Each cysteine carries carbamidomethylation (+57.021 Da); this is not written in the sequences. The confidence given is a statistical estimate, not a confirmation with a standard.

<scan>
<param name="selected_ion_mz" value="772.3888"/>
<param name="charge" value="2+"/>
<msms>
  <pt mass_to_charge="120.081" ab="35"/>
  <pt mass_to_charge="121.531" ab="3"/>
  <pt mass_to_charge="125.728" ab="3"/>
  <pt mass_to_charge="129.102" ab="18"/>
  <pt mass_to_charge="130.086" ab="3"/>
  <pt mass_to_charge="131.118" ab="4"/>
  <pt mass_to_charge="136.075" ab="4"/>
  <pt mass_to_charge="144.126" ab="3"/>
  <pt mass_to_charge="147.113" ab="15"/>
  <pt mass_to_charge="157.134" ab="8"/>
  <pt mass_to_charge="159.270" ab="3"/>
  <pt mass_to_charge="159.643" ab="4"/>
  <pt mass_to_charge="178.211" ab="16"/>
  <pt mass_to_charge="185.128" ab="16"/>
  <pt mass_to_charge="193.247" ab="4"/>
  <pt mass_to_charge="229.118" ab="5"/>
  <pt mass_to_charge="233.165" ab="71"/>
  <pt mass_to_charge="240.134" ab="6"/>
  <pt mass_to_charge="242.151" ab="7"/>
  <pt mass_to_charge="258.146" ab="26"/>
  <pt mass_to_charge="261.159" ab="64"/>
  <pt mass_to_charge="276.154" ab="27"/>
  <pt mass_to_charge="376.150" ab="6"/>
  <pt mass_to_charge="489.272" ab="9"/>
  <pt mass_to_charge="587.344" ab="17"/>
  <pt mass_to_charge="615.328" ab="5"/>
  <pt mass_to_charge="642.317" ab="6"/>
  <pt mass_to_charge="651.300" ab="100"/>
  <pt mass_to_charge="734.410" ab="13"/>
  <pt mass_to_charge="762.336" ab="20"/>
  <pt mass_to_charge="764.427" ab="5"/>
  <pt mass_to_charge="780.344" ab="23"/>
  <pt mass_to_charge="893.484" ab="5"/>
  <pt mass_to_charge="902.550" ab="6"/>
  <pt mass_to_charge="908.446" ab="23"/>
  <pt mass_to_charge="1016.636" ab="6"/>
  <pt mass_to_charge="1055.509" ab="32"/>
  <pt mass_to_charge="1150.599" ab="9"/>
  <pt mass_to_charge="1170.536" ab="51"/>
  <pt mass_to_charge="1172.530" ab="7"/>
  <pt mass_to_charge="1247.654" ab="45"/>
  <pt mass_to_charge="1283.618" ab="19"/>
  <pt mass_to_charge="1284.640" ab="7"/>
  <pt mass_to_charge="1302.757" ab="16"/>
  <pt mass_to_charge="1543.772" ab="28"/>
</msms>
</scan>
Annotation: 120.081 (immonium F), 129.102 (y1-H2O), 130.086 (y1-NH3), 136.075 (immonium Y), 147.113 (y1), 229.118 (internal-ID), 233.165 (a2), 258.146 (y2-H2O), 261.159 (b2), 276.154 (y2), 376.150 (internal-PYD), 489.272 (b4), 642.317 (y10 2+), 651.300 (y5), 762.336 (y6-H2O), 764.427 (b6), 780.344 (y6), 893.484 (b7), 908.446 (y7), 1055.509 (y8), 1170.536 (y9), 1283.618 (y10), 1543.772 (precursor)
Peptide matches:
* FLIDFKEPYDEK | near certain, 99%
Modifications: none
Explained intensity: 74%
Backbone bonds with an ion: 8 of 11
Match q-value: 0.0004
Protein match: Eukaryotic translation initiation factor 2A (LOC113492764, A0A7E5VD70)
Location: 14-25
Species: Trichoplusia ni
Neutral mass: 1542.763 Da
Specificity: one end was not made by the enzyme

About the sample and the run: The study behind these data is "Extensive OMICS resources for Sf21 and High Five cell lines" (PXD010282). Organisms in this study: Spodoptera frugiperda and Trichoplusia ni. Recorded for this sample: strain: High Five; material: cells; extract: tryptic peptides, high pH reversed-phase prefractionated; method: MaxQuant Andromeda peak list, HCD FTMS. Digestion of the proteins employed trypsin. Processing: isotope clusters collapsed and converted to charge 1; other peaks left as measured.